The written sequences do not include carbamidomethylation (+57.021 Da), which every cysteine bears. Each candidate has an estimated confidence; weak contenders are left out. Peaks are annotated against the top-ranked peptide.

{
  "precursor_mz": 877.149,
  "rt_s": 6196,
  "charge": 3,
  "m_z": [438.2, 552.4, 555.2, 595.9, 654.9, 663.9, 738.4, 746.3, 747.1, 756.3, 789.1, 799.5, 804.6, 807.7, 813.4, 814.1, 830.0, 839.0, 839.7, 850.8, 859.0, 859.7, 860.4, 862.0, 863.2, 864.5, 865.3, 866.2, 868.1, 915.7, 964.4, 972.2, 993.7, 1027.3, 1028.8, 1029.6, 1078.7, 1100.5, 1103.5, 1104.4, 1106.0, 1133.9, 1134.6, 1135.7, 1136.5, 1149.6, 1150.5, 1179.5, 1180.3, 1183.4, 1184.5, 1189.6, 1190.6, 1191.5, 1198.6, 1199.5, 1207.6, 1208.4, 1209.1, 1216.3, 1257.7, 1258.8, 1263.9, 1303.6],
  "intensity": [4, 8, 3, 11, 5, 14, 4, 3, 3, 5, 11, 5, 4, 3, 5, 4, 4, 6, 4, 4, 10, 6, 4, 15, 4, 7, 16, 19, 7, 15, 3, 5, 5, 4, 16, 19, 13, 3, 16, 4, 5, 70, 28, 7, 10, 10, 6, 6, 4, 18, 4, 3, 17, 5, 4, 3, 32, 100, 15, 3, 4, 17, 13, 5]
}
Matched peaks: 1103.5 is y_9; 1190.6 is y_10 +S; 595.9 is y_10²⁺; 1303.6 is y_11 +L; 866.2 is y_15²⁺; 915.7 is y_16²⁺ +V; 972.2 is y_17²⁺ +L; 1028.8 is y_18²⁺ +N; 1078.7 is y_19²⁺ +V; 1136.5 is y_20²⁺ +D; 1208.4 is y_22²⁺ +GS; 1258.8 is y_23²⁺ +T; 663.9 is b_13²⁺; 1104.4 is y_9 13C; 1191.5 is y_10 13C
Peptide matches:
#1 LTGSDVNLVAENLLSPEDIVLFHK[Label:13C(6)] (very strong, 99%)
Elemental formula: C112[13C]6H191N29O38
Explained intensity: 39%
Bonds covered: 11 of 23
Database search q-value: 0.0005

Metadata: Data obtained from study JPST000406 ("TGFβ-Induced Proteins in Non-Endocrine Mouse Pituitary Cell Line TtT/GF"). Sample from Mus musculus. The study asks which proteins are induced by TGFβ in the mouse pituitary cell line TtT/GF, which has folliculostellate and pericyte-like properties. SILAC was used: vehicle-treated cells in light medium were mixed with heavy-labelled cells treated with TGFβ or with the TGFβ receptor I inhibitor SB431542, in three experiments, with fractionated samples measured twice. Experimental condition: strain: TtT/GF; material: cultured cells; silac mix: vehicle (light) and SB431542 TGFβ receptor I inhibitor (heavy); fraction: fraction 3. Protease used: trypsin. MS instrument: LTQ Orbitrap. MS2 resolution: low (0.5 m/z tolerance).